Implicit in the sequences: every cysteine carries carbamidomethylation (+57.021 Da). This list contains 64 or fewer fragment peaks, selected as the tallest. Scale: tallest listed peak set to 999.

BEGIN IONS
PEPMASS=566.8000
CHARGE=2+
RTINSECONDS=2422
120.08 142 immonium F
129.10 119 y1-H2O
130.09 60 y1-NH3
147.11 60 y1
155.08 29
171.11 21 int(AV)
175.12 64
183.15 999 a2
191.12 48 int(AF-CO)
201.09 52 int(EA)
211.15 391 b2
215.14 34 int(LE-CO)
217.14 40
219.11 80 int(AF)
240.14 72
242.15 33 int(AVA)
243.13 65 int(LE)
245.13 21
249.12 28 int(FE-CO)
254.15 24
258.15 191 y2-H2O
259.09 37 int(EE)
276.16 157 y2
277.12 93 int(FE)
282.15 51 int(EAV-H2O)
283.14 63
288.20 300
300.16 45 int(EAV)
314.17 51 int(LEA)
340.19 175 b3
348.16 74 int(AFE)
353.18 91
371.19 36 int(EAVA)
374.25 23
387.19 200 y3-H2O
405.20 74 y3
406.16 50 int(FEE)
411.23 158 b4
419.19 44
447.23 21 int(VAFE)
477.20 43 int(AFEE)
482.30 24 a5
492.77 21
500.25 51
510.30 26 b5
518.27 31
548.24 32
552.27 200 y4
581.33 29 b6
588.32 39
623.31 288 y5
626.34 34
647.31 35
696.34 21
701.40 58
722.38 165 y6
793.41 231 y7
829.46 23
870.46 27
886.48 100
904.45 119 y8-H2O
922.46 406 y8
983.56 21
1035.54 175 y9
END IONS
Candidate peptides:
1) PLEAVAFEEK: 0.99
PTMs: none | Elemental formula: C52H81N11O17 | Monoisotopic mass: 1131.5812 Da | Explained intensity: 81% | Bond coverage: 9 of 9 | Source protein: Tyrosine 3-monooxygenase (TH, P07101) | Species: Homo sapiens | Measured neutral mass: 1131.585 Da | Order not shown by the fragments: none

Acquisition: Species: Homo sapiens. These are HCD spectra.